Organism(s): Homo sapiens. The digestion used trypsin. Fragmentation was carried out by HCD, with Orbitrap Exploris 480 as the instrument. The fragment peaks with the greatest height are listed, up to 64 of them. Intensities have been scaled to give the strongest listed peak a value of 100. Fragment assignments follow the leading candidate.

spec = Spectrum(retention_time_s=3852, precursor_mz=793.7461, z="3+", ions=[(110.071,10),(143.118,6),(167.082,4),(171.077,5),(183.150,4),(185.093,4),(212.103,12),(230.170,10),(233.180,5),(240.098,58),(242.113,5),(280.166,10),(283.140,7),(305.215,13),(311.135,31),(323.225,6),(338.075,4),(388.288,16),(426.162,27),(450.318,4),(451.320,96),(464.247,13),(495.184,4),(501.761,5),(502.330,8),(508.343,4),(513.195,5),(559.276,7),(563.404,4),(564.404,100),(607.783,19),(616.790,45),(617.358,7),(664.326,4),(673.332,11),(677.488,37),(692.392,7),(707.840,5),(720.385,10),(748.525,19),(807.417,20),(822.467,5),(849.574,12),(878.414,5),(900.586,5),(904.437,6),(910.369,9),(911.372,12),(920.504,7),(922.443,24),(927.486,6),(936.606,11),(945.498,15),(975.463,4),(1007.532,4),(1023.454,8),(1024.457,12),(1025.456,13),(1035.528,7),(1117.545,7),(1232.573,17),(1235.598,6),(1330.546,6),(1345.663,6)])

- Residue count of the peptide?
  It has 17 residues.

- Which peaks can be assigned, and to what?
  451.320 -> y1 | 564.404 -> y2 | 677.488 -> y3 | 748.525 -> y4 | 849.574 -> y5 | 936.606 -> y6 | 338.075 -> b3 | 1330.546 -> b10 | 240.098 -> b3-H3PO4 | 311.135 -> b4-H3PO4 | 426.162 -> b5-H3PO4 | 513.195 -> b6-H3PO4 | 945.498 -> b7-H3PO4 | 1025.456 -> b7-H2O | 501.761 -> b8-H3PO4++ | 1117.545 -> b9-H3PO4 | 559.276 -> b9-H3PO4++ | 1232.573 -> b10-H3PO4 | 616.790 -> b10-H3PO4++ | 1345.663 -> b11-H3PO4 | 673.332 -> b11-H3PO4++ | 692.392 -> internal-DSK[TMTpro]G | 720.385 -> internal-K[TMTpro]GDD | 305.215 -> tag ion

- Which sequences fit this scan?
  1. [Acetyl]-AS[Phospho]GADSK[TMTpro]GDDLSTAILK[TMTpro] [99%]

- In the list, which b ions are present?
  b3 and b10.